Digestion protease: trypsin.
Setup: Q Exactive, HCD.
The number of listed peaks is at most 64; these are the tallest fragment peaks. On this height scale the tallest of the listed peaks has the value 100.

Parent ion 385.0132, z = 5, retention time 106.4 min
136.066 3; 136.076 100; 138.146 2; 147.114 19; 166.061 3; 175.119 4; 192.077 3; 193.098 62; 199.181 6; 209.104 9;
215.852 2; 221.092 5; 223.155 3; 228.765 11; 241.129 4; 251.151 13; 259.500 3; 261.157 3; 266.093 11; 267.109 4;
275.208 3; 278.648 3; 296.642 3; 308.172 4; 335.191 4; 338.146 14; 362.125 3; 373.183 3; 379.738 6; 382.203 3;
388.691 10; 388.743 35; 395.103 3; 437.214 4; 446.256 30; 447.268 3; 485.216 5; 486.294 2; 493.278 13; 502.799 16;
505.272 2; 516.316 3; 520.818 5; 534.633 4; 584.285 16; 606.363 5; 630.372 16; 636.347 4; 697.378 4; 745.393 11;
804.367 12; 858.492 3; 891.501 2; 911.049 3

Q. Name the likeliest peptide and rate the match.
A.
1) GYVAHEFILDTRPFKK | 99%

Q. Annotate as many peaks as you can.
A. 136.076 Imm-Y; 147.114 y(1); 193.098 a(2); 209.104 internal-AH; 221.092 b(2); 259.500 y(6)³⁺; 267.109 internal-HE; 275.208 y(2); 308.172 internal-VAH; 338.146 internal-AHE; 373.183 internal-DTR; 379.738 y(6)-H2O²⁺; 388.743 y(6)²⁺; 437.214 internal-VAHE; 446.256 y(7)²⁺; 485.216 internal-AHEF; 502.799 y(8)²⁺; 534.633 y(13)³⁺; 804.367 b(7); 891.501 y(7)

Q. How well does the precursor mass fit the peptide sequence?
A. The calculated value is m/z 385.0124, and the resulting error is +2.0 ppm.

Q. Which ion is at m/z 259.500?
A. The identity of the m/z 259.500 peak is y(6)³⁺: the last 6 residues (TRPFKK), charge 3+.